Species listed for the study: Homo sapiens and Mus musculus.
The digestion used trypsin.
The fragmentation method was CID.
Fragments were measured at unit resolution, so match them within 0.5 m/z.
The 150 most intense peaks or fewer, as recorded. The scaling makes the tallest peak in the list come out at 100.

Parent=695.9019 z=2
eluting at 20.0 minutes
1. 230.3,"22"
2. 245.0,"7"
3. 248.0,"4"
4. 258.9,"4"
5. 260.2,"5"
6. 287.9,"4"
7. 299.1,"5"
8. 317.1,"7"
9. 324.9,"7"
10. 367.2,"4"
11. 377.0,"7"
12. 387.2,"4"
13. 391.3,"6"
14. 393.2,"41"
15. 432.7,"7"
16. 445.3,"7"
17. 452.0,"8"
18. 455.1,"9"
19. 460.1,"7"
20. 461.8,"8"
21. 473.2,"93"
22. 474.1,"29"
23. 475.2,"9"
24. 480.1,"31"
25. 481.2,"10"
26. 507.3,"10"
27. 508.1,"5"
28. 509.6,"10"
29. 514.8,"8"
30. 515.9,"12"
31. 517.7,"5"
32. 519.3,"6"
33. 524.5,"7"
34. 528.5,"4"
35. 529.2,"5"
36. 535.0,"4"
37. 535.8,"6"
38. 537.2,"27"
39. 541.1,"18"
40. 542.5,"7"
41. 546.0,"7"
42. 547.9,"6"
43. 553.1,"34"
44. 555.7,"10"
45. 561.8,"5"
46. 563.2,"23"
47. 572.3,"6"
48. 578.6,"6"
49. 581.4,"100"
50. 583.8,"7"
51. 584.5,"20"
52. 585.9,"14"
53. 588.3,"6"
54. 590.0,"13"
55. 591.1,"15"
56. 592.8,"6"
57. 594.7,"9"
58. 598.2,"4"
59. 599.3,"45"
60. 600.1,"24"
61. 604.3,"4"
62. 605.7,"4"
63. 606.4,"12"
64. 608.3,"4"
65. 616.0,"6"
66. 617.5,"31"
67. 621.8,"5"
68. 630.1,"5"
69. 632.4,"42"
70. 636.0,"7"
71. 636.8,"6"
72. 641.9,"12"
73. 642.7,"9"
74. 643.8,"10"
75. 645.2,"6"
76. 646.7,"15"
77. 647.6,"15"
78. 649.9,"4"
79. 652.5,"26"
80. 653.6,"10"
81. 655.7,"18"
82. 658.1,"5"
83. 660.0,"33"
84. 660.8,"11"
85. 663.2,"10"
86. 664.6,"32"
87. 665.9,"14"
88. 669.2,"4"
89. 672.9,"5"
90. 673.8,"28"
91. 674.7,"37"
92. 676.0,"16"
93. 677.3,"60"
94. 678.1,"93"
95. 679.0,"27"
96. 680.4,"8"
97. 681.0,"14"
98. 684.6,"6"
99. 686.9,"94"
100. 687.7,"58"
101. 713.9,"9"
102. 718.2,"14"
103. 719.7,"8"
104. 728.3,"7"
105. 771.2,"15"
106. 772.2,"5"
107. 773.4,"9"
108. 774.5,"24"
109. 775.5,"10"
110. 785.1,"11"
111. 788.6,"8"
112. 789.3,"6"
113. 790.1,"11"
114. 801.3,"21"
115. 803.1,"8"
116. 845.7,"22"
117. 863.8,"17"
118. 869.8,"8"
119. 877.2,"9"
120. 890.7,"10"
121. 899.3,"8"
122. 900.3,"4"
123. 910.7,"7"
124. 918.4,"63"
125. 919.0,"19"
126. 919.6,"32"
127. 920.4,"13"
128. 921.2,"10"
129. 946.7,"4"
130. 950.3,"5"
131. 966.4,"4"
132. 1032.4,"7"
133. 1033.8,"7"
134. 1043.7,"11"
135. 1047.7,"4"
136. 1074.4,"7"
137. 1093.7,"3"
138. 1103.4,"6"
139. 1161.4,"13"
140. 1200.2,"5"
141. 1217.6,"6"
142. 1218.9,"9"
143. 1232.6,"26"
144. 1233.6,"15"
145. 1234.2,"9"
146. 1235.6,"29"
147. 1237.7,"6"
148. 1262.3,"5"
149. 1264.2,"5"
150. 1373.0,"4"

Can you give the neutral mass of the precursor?
1389.789 Da. Working: subtract the proton mass 1.00728 from the m/z, then multiply by 2.

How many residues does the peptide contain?
9 residues long.

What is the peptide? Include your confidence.
1. [TMT6plex]-SQTATAEPK[TMT6plex] (0.95)

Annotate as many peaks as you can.
317.1 (b1) | 445.3 (b2) | 473.2 (y2) | 474.1 (y2 isotope) | 584.5 (y3-H2O) | 599.3 (b4-H2O) | 617.5 (b4) | 686.9 (precursor-H2O++) | 718.2 (b5) | 774.5 (y5) | 775.5 (y5 isotope) | 918.4 (b7)

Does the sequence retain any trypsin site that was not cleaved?
No, none.

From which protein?
ATP-binding cassette sub-family C member 3 (Abcc3, B2RX12, Mus musculus), residues 270 to 278.

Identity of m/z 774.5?
The signal at m/z 774.5 corresponds to y5, namely the last 5 residues (TAEPK), charge 1+.

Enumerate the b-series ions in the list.
b1, b2, b4, b5 and b7.